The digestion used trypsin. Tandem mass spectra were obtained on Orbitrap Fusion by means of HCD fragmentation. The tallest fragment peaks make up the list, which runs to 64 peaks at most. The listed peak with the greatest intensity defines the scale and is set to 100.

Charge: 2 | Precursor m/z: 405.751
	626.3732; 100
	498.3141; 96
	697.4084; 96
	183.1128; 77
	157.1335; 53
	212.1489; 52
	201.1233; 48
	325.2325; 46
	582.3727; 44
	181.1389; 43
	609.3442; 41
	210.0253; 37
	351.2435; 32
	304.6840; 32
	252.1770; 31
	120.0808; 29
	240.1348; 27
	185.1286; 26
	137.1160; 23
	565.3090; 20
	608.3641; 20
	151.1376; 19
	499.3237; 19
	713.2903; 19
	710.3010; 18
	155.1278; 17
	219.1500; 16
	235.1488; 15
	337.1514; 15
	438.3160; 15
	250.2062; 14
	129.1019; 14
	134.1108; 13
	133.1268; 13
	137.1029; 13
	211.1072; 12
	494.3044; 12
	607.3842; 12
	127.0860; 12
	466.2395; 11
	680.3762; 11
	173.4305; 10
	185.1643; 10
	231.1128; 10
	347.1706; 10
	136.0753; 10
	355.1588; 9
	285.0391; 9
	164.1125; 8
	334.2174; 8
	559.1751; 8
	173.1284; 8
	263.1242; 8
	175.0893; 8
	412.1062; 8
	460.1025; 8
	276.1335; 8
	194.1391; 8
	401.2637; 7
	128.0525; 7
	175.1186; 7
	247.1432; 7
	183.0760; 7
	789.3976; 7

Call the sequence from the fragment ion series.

A precursor at m/z 405.751 with charge 2+ means a neutral mass of 809.487 Da.

y ions in order from the C-terminus, measured from water plus a proton (19.018):
y1 181.1389: +162.1211 = R(+6.02)
y2 252.1770: +71.0381 = A
y3 351.2435: +99.0665 = V
y4 498.3141: +147.0706 = F
y5 626.3732: +128.0591 = Q
y6 697.4084: +71.0352 = A
Whole peptide (MH+) minus the last y ion: 113.09 = L/I

It matches LAQFVAR[+6.0201], which is 809.486 Da by calculation. These steps cannot tell L from I.

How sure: 0.99
Assignments: 626.3732 y5, 498.3141 y4, 697.4084 y6, 157.1335 a2, 181.1389 y1, 609.3442 y5-NH3, 351.2435 y3, 252.1770 y2, 120.0808 F immonium, 185.1286 b2, 219.1500 internal-FV-CO, 235.1488 y2-NH3, 680.3762 y6-NH3, 347.1706 internal-AQF, 164.1125 y1-NH3, 334.2174 y3-NH3, 276.1335 internal-QF, 247.1432 internal-FV